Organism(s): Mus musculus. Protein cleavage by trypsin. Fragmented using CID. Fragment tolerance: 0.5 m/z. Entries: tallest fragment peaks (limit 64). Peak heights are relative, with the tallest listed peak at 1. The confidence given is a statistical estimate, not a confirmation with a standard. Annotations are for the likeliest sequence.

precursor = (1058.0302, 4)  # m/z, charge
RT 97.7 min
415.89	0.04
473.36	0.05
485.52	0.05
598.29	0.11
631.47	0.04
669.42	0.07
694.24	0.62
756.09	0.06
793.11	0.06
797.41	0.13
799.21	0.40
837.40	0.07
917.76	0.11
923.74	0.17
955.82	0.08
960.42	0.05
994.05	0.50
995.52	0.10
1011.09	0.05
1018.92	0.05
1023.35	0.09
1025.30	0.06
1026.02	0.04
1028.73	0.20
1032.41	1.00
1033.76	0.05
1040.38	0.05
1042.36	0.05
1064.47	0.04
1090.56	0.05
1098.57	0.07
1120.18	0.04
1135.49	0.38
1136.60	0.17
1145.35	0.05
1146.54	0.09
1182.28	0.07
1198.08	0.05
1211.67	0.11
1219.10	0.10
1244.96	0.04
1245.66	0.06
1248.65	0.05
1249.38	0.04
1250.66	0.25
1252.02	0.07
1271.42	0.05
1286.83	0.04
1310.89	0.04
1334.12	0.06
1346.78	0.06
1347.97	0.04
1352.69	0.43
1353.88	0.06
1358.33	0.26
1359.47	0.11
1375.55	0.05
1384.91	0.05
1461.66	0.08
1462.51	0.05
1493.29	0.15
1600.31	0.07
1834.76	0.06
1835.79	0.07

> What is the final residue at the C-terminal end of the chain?
Arginine, i.e. R.

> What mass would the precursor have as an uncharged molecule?
Neutral mass = 4 × (m/z − 1.00728) = 4228.092 Da.

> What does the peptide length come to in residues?
It contains 34 residues.

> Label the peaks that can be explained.
- 1064.47: y11
- 1135.49: y12
- 1250.66: y13
- 1040.38: y16 2+
- 1198.08: y19 2+
- 799.21: y19 3+
- 923.74: y22 3+
- 995.52: y24 3+
- 1028.73: y25 3+
- 598.29: b4
- 669.42: b5
- 797.41: b6
- 960.42: b7
- 1146.54: b9
- 1245.66: b10
- 1346.78: b11
- 1461.66: b12
- 1834.76: b15
- 994.05: b21 3+
- 1032.41: b22 3+
- 1352.69: b33 3+
- 1375.55: y22-H2O 2+
- 955.82: b20 3+ or y23-H2O 3+
- 1136.60: y12 M+1
- 1347.97: b11 M+1
- 1462.51: b12 M+1
- 1835.79: b15 M+1

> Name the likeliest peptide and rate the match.
* [TMT6plex]-AALLAQYADVTDEEDEADK[TMT6plex]K[TMT6plex]DDAGASTANVSSDR (secure)